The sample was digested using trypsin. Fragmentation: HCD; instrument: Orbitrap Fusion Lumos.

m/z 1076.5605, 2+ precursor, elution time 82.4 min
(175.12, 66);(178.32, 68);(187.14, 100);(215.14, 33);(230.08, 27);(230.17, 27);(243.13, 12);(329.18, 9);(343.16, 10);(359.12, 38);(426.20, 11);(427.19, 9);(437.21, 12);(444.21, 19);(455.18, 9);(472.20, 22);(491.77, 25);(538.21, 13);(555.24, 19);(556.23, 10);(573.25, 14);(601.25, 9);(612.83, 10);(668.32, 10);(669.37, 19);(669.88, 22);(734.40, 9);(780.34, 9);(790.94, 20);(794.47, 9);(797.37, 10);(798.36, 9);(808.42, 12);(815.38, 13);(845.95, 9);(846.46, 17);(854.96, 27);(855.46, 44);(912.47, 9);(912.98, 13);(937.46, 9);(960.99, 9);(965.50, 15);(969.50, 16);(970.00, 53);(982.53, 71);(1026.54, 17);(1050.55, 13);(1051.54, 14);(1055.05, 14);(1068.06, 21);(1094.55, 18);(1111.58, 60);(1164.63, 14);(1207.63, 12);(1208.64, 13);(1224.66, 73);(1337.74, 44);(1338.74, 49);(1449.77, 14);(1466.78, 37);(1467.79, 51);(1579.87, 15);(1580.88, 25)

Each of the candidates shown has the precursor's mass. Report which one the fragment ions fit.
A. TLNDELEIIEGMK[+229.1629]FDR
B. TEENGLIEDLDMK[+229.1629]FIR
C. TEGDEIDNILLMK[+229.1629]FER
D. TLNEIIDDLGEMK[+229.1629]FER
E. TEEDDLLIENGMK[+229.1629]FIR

A
b and y ions matched: 19 for A, 1 for B, 1 for C, 5 for D and 1 for E.

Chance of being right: 99%
Peak assignments: 175.12 is y1+, 437.21 is y3+, 794.47 is y4+, 982.53 is y6+, 1111.58 is y7+, 1224.66 is y8+, 612.83 is y8++, 1337.74 is y9+, 669.37 is y9++, 1466.78 is y10+, 1579.87 is y11+, 854.96 is y12++, 912.47 is y13++, 969.50 is y14++, 215.14 is b2+, 329.18 is b3+, 444.21 is b4+, 573.25 is b5+, 815.38 is b7+, 965.50 is y6-NH3+, 1094.55 is y7-NH3+, 1207.63 is y8-NH3+, 845.95 is y12-H2O++, 426.20 is b4-H2O+, 555.24 is b5-H2O+, 556.23 is b5-NH3+, 668.32 is b6-H2O+, 797.37 is b7-H2O+, 187.14 is a2+, 1068.06 is precursor-NH3++, 230.08 is internal ND, 243.13 is internal EL, 343.16 is internal LND, 359.12 is internal NDE, 472.20 is internal LNDE, 230.17 is tag ion, 669.88 is y9++ M+1, 846.46 is y12-H2O++ M+1, 855.46 is y12++ M+1, 912.98 is y13++ M+1, 1208.64 is y8-NH3+ M+1, 1338.74 is y9+ M+1, 1467.79 is y10+ M+1, 1580.88 is y11+ M+1